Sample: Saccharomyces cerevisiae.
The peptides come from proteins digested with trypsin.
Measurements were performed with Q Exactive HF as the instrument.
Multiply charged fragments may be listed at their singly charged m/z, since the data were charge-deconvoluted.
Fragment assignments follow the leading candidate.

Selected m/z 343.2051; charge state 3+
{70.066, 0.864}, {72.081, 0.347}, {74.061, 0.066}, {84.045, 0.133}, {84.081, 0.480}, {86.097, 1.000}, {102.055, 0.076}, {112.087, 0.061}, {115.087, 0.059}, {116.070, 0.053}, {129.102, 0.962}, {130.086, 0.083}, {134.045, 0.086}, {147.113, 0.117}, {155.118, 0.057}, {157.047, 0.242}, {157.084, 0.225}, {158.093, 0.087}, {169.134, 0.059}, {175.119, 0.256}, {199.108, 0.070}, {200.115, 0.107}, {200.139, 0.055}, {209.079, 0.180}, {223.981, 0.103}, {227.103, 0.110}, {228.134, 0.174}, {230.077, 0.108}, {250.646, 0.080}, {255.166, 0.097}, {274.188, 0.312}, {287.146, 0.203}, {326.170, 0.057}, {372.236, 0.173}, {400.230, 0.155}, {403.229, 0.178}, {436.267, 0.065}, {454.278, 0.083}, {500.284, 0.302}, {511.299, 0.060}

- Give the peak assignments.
  175.119: y1 +R, 274.188: y2 +V, 403.229: y3 +E, 500.284: y4 +P, 250.646: y4^2, 200.115: b1 +(carb)-R, 287.146: b2 +S, 400.230: b3 +L, 158.093: y1-NH3, 511.299: b4-NH3, 372.236: a3, 199.108: internal PE-CO, 227.103: internal PE, 326.170: internal PEV, 70.066: P immonium, 72.081: V immonium, 84.045: E-H2O immonium, 84.081: K-NH3 immonium, 86.097: L/I immonium, 102.055: E immonium, 112.087: R-NH3 immonium

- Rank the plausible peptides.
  {"(carb)-RSLKPEVR": 0.85, "something else": 0.15}